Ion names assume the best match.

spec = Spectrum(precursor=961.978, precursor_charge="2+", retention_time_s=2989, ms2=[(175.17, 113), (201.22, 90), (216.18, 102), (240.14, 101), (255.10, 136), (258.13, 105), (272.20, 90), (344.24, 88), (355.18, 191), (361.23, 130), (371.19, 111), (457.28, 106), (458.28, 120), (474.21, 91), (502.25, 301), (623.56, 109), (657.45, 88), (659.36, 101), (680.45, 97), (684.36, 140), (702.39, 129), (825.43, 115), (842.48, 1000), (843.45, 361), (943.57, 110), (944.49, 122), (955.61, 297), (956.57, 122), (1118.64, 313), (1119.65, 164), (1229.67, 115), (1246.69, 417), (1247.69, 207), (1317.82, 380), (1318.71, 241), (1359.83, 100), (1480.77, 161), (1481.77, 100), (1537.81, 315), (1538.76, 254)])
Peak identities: {"175.17": "y1", "502.25": "y4", "842.48": "y7", "955.61": "y8", "1118.64": "y9", "1246.69": "y10", "1317.82": "y11", "1480.77": "y12", "1537.81": "y13", "371.19": "y3-NH3", "825.43": "y7-NH3", "1229.67": "y10-NH3", "255.10": "b4-H2O", "659.36": "b8-H2O", "843.45": "y7 M+1", "956.57": "y8 M+1", "1119.65": "y9 M+1", "1247.69": "y10 M+1", "1318.71": "y11 M+1", "1481.77": "y12 M+1", "1538.76": "y13 M+1"}
Possible sequences:
1) GGSALGYAQYLPNENNVR 0.99
Mods: none | Matched intensity: 72% | Cleavages seen: 9 of 17 | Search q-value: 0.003

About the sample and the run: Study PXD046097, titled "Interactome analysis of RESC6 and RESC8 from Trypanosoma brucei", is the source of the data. Taxon: Trypanosoma brucei. Recorded for this sample: strain: procyclic form 29-13; material: mitochondrial extract; extract: streptavidin pulldown of biotinylated proteins; genotype: RESC8-TurboID, RESC14 RNAi. Cleavage enzyme: trypsin. Acquisition: HCD on Orbitrap Fusion Lumos. Fragments were measured at unit resolution, so match them within 0.5 m/z.